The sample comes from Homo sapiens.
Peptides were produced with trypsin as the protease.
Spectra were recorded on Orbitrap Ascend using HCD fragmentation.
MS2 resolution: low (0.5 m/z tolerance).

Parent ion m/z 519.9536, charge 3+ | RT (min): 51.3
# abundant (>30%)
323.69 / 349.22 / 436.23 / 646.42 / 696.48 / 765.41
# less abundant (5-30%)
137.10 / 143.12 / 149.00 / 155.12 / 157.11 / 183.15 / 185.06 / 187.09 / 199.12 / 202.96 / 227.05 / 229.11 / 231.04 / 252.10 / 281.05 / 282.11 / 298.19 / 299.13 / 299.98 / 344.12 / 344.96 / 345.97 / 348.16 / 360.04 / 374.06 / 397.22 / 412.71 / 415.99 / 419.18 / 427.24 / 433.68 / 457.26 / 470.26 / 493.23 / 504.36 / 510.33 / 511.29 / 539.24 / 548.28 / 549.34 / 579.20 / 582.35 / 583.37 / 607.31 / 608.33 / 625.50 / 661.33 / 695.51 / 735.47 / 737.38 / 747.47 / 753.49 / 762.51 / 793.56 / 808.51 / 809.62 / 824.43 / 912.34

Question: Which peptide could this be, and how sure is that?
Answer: SK(+8.01)ESVPEFPLSPPK(+8.01) (confident)

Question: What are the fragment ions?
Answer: y1 +K(+8.01) 155.12, y2 +P 252.10, y3 +P 349.22, y4 +S 436.23, y5 +L 549.34, y6 +P 646.42, y6 2+ 323.69, y7 +F 793.56, y7 2+ 397.22, y9 2+ +PE 510.33, b5 539.24, b7 +PE 765.41, y1-H2O 137.10, y4-NH3 419.18, a6 608.33

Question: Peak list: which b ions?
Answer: b5 and b7.

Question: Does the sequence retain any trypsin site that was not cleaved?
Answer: No missed cleavages.